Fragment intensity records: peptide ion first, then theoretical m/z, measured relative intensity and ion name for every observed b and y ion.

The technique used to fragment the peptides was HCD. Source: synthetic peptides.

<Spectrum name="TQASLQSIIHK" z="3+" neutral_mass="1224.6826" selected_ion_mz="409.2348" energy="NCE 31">
<peaks>
<ion mz="147.113" intensity="4878" label="y1+"/>
<ion mz="230.114" intensity="5952" label="b2+"/>
<ion mz="284.172" intensity="5991" label="y2+"/>
<ion mz="299.190" intensity="426" label="y5++"/>
<ion mz="301.151" intensity="2035" label="b3+"/>
<ion mz="363.219" intensity="1048" label="y6++"/>
<ion mz="388.183" intensity="2445" label="b4+"/>
<ion mz="397.256" intensity="4841" label="y3+"/>
<ion mz="419.761" intensity="2008" label="y7++"/>
<ion mz="463.277" intensity="1582" label="y8++"/>
<ion mz="498.795" intensity="2131" label="y9++"/>
<ion mz="501.267" intensity="1362" label="b5+"/>
<ion mz="510.340" intensity="1848" label="y4+"/>
<ion mz="597.372" intensity="10000" label="y5+"/>
<ion mz="725.430" intensity="3115" label="y6+"/>
<ion mz="838.515" intensity="1005" label="y7+"/>
<ion mz="925.547" intensity="482" label="y8+"/>
</peaks>
</Spectrum>

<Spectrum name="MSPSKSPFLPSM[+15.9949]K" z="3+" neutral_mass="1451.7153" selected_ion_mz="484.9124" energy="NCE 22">
<peaks>
<ion mz="147.113" intensity="212" label="y1+"/>
<ion mz="219.080" intensity="2316" label="b2+"/>
<ion mz="239.620" intensity="496" label="y4++"/>
<ion mz="296.162" intensity="188" label="y5++"/>
<ion mz="381.180" intensity="106" label="y3+"/>
<ion mz="418.223" intensity="176" label="y7++"/>
<ion mz="431.710" intensity="108" label="b8++"/>
<ion mz="461.739" intensity="95" label="y8++"/>
<ion mz="478.233" intensity="2330" label="y4+"/>
<ion mz="488.252" intensity="281" label="b9++"/>
<ion mz="525.786" intensity="164" label="y9++"/>
<ion mz="569.302" intensity="271" label="y10++"/>
<ion mz="591.317" intensity="372" label="y5+"/>
<ion mz="617.829" intensity="10000" label="y11++"/>
<ion mz="661.345" intensity="2937" label="y12++"/>
<ion mz="715.344" intensity="111" label="b7+"/>
<ion mz="738.385" intensity="81" label="y6+"/>
<ion mz="835.438" intensity="291" label="y7+"/>
<ion mz="862.413" intensity="307" label="b8+"/>
<ion mz="922.470" intensity="201" label="y8+"/>
<ion mz="975.497" intensity="115" label="b9+"/>
</peaks>
</Spectrum>

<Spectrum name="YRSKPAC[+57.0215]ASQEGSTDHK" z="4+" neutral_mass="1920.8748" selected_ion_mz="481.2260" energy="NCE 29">
<peaks>
<ion mz="142.589" intensity="427" label="y2++"/>
<ion mz="147.113" intensity="564" label="y1+"/>
<ion mz="250.627" intensity="715" label="y4++"/>
<ion mz="268.153" intensity="178" label="b4++"/>
<ion mz="284.172" intensity="2676" label="y2+"/>
<ion mz="294.143" intensity="1254" label="y5++"/>
<ion mz="316.679" intensity="257" label="b5++"/>
<ion mz="320.172" intensity="336" label="b2+"/>
<ion mz="322.654" intensity="2153" label="y6++"/>
<ion mz="341.168" intensity="608" label="b9+++"/>
<ion mz="352.198" intensity="507" label="b6++"/>
<ion mz="387.175" intensity="174" label="y7++"/>
<ion mz="399.199" intensity="1060" label="y3+"/>
<ion mz="426.868" intensity="534" label="b11+++"/>
<ion mz="432.213" intensity="704" label="b7++"/>
<ion mz="445.875" intensity="179" label="b12+++"/>
<ion mz="467.732" intensity="2764" label="b8++"/>
<ion mz="474.886" intensity="204" label="b13+++"/>
<ion mz="500.246" intensity="3047" label="y4+"/>
<ion mz="511.248" intensity="5923" label="b9++"/>
<ion mz="535.299" intensity="768" label="b4+"/>
<ion mz="575.277" intensity="10000" label="b10++"/>
<ion mz="587.278" intensity="4065" label="y5+"/>
<ion mz="592.597" intensity="571" label="b16+++"/>
<ion mz="610.254" intensity="191" label="y11++"/>
<ion mz="639.798" intensity="2118" label="b11++"/>
<ion mz="644.300" intensity="7065" label="y6+"/>
<ion mz="668.309" intensity="1670" label="b12++"/>
<ion mz="694.299" intensity="432" label="y13++"/>
<ion mz="711.825" intensity="297" label="b13++"/>
<ion mz="773.342" intensity="1689" label="y7+"/>
<ion mz="819.862" intensity="385" label="b15++"/>
</peaks>
</Spectrum>

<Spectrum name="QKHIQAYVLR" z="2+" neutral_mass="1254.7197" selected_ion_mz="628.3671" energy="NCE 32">
<peaks>
<ion mz="175.119" intensity="2666" label="y1+"/>
<ion mz="257.161" intensity="723" label="b2+"/>
<ion mz="288.203" intensity="515" label="y2+"/>
<ion mz="387.271" intensity="556" label="y3+"/>
<ion mz="394.220" intensity="798" label="b3+"/>
<ion mz="500.290" intensity="9712" label="y8++"/>
<ion mz="507.304" intensity="528" label="b4+"/>
<ion mz="550.335" intensity="1305" label="y4+"/>
<ion mz="564.338" intensity="1215" label="y9++"/>
<ion mz="621.372" intensity="3613" label="y5+"/>
<ion mz="749.430" intensity="10000" label="y6+"/>
<ion mz="862.515" intensity="7651" label="y7+"/>
<ion mz="869.463" intensity="141" label="b7+"/>
<ion mz="999.573" intensity="9414" label="y8+"/>
<ion mz="1081.615" intensity="182" label="b9+"/>
</peaks>
</Spectrum>

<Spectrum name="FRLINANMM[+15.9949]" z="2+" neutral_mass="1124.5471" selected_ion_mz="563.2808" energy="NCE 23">
<peaks>
<ion mz="166.053" intensity="9893" label="y1+"/>
<ion mz="297.094" intensity="6504" label="y2+"/>
<ion mz="304.177" intensity="851" label="b2+"/>
<ion mz="411.137" intensity="1893" label="y3+"/>
<ion mz="415.238" intensity="1165" label="b7++"/>
<ion mz="417.261" intensity="530" label="b3+"/>
<ion mz="480.758" intensity="1095" label="b8++"/>
<ion mz="482.174" intensity="1281" label="y4+"/>
<ion mz="530.345" intensity="3975" label="b4+"/>
<ion mz="596.217" intensity="2015" label="y5+"/>
<ion mz="644.388" intensity="2551" label="b5+"/>
<ion mz="715.425" intensity="2861" label="b6+"/>
<ion mz="822.385" intensity="476" label="y7+"/>
<ion mz="829.468" intensity="9829" label="b7+"/>
<ion mz="960.508" intensity="10000" label="b8+"/>
</peaks>
</Spectrum>

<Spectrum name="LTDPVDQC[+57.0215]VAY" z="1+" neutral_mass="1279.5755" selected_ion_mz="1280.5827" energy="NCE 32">
<peaks>
<ion mz="182.081" intensity="836" label="y1+"/>
<ion mz="215.139" intensity="1414" label="b2+"/>
<ion mz="253.118" intensity="1733" label="y2+"/>
<ion mz="330.166" intensity="6948" label="b3+"/>
<ion mz="512.217" intensity="1776" label="y4+"/>
<ion mz="526.287" intensity="5161" label="b5+"/>
<ion mz="640.276" intensity="3379" label="y5+"/>
<ion mz="641.314" intensity="6597" label="b6+"/>
<ion mz="769.373" intensity="10000" label="b7+"/>
<ion mz="929.403" intensity="7896" label="b8+"/>
<ion mz="951.424" intensity="2986" label="y8+"/>
<ion mz="1028.472" intensity="2349" label="b9+"/>
<ion mz="1099.509" intensity="605" label="b10+"/>
</peaks>
</Spectrum>

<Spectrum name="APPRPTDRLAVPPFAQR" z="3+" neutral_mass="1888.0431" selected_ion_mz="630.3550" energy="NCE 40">
<peaks>
<ion mz="169.097" intensity="2634" label="b2+"/>
<ion mz="175.119" intensity="8774" label="y1+"/>
<ion mz="303.178" intensity="623" label="y2+"/>
<ion mz="309.672" intensity="1594" label="y5++"/>
<ion mz="358.198" intensity="3479" label="y6++"/>
<ion mz="374.215" intensity="914" label="y3+"/>
<ion mz="422.251" intensity="1287" label="b4+"/>
<ion mz="446.243" intensity="3208" label="b8++"/>
<ion mz="502.785" intensity="876" label="b9++"/>
<ion mz="521.283" intensity="1136" label="y4+"/>
<ion mz="538.304" intensity="3340" label="b10++"/>
<ion mz="577.843" intensity="4255" label="y10++"/>
<ion mz="587.838" intensity="7715" label="b11++"/>
<ion mz="618.336" intensity="5166" label="y5+"/>
<ion mz="620.352" intensity="204" label="b6+"/>
<ion mz="635.357" intensity="178" label="y11++"/>
<ion mz="636.365" intensity="578" label="b12++"/>
<ion mz="684.891" intensity="463" label="b13++"/>
<ion mz="685.881" intensity="357" label="y12++"/>
<ion mz="715.389" intensity="10000" label="y6+"/>
<ion mz="734.407" intensity="4351" label="y13++"/>
<ion mz="735.378" intensity="3372" label="b7+"/>
<ion mz="758.425" intensity="1897" label="b14++"/>
<ion mz="793.944" intensity="947" label="b15++"/>
<ion mz="812.458" intensity="228" label="y14++"/>
<ion mz="814.457" intensity="1310" label="y7+"/>
<ion mz="857.973" intensity="450" label="b16++"/>
<ion mz="860.984" intensity="362" label="y15++"/>
<ion mz="885.494" intensity="1705" label="y8+"/>
<ion mz="891.480" intensity="259" label="b8+"/>
<ion mz="998.578" intensity="1743" label="y9+"/>
</peaks>
</Spectrum>